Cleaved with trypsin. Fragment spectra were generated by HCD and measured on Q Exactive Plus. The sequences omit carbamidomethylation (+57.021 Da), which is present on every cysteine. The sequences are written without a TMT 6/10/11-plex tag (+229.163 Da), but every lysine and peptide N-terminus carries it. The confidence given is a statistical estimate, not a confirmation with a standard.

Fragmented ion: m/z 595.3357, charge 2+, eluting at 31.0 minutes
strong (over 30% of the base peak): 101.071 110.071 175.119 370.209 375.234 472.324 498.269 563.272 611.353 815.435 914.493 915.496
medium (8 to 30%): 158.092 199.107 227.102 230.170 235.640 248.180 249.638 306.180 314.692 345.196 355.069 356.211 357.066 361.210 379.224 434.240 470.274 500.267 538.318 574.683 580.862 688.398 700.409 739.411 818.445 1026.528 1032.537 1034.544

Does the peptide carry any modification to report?
Negative.

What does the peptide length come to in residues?
It has 8 residues.

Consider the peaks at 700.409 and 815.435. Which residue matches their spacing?
Spacing 115.026 -> aspartate (D), residue mass 115.027.

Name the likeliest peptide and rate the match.
DILEDTVR
Confidence in the match: 0.98
Lower-ranked matches: none found

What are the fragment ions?
y1+	175.119
y3+	375.234
b5+	815.435
cleaved tag	230.170
b1+	345.196
y1-NH3+	158.092
b4+	700.409